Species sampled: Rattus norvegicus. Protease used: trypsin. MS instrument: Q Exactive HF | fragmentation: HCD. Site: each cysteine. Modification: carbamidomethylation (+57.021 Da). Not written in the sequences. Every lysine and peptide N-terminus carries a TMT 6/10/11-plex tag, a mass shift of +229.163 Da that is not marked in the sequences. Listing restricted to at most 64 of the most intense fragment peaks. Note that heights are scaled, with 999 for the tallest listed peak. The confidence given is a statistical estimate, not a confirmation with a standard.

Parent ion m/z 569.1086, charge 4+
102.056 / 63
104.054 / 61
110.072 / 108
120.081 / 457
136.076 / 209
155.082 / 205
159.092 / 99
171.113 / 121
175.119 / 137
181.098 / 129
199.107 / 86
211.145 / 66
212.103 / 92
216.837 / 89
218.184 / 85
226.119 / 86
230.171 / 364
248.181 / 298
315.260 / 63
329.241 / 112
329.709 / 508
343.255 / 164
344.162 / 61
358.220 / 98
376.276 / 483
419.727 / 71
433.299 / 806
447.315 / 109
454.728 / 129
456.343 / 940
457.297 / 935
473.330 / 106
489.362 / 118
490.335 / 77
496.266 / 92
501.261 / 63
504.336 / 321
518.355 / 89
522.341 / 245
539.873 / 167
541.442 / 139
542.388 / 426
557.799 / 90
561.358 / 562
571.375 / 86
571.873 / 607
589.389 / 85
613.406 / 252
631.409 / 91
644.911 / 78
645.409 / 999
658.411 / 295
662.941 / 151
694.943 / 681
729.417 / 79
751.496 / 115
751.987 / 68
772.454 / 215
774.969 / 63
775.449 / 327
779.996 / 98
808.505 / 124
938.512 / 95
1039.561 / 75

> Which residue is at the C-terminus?
K, that is, lysine.

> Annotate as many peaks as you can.
y1 +K = 376.276, y2 +G = 433.299, y3 +A = 504.336, y4 +G = 561.358, y5 +P = 658.411, y5²⁺ = 329.709, y6²⁺ +G = 358.220, y7 +G = 772.454, b5²⁺ = 522.341, b6²⁺ +V = 571.873, b7²⁺ +F = 645.409, b8²⁺ +V = 694.943, b10²⁺ +LG = 779.996, b11²⁺ +G = 808.505, internal-GP = 155.082, internal-LG = 171.113, internal-PL = 211.145, internal-GGP = 212.103, internal-PGA = 226.119, M immonium = 104.054, F immonium = 120.081, cleaved tag = 230.171

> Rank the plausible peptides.
#1 M(ox)KPLVVFVLGGPGAGK | 0.99